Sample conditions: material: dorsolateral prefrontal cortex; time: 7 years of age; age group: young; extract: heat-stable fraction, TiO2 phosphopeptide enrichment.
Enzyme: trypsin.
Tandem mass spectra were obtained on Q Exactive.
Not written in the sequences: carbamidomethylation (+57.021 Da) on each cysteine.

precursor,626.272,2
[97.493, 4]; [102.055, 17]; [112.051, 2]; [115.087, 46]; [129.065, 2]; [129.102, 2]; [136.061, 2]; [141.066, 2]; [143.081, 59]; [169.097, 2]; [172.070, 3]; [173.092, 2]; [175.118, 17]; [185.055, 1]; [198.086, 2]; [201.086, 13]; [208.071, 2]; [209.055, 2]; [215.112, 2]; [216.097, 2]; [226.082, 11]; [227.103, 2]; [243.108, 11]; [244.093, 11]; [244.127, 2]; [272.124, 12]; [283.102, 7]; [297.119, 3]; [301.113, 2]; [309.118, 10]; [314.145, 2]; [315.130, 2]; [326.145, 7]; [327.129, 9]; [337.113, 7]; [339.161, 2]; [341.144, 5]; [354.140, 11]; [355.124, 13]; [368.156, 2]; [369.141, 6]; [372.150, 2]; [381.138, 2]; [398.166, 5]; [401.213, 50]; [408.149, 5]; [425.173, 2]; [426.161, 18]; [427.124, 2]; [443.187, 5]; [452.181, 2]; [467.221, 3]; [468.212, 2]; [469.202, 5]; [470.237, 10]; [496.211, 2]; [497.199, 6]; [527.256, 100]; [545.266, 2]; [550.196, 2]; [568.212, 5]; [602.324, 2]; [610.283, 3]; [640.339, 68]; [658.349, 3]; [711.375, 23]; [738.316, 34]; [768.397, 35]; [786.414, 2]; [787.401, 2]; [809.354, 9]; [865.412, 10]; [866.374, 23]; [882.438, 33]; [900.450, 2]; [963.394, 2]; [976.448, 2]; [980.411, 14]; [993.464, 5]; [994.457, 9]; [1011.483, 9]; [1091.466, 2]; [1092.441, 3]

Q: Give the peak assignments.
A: 175.118 is y1 +R | 401.213 is y3 +PE | 568.212 is y4 +S(ph) | 738.316 is y6 +LG | 809.354 is y7 +A | 866.374 is y8 +G | 980.411 is y9 +N | 143.081 is b2 +AA | 272.124 is b3 +E | 443.187 is b5 +NG | 470.237 is y4-H3PO4 | 550.196 is y4-H2O | 527.256 is y5-H3PO4 | 640.339 is y6-H3PO4 | 711.375 is y7-H3PO4 | 768.397 is y8-H3PO4 | 882.438 is y9-H3PO4 | 963.394 is y9-NH3 | 1011.483 is y10-H3PO4 | 1092.441 is y10-NH3 | 368.156 is b4-H2O | 369.141 is b4-NH3 | 425.173 is b5-H2O | 426.161 is b5-NH3 | 496.211 is b6-H2O | 497.199 is b6-NH3 | 610.283 is b7-NH3 | 115.087 is a2 | 244.127 is a3 | 129.065 is int GA | 172.070 is int NG | 173.092 is int AE-CO | 201.086 is int AE | 216.097 is int EN-CO | 226.082 is int EN-H2O | 227.103 is int PE | 243.108 is int NGA | 244.093 is int EN | 283.102 is int ENG-H2O | 297.119 is int AEN-H2O | 301.113 is int ENG | 315.130 is int AEN | 372.150 is int AENG | 102.055 is E immonium

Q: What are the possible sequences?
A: AAENGALGS(ph)PER 99%

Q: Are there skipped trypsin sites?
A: No missed cleavages.

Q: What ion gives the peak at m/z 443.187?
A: m/z 443.187 is assigned as b5, that is, the first 5 residues (AAENG), charge 1+.

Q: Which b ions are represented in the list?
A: b2, b3 and b5.

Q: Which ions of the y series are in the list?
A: y1, y3, y4, y6, y7, y8 and y9.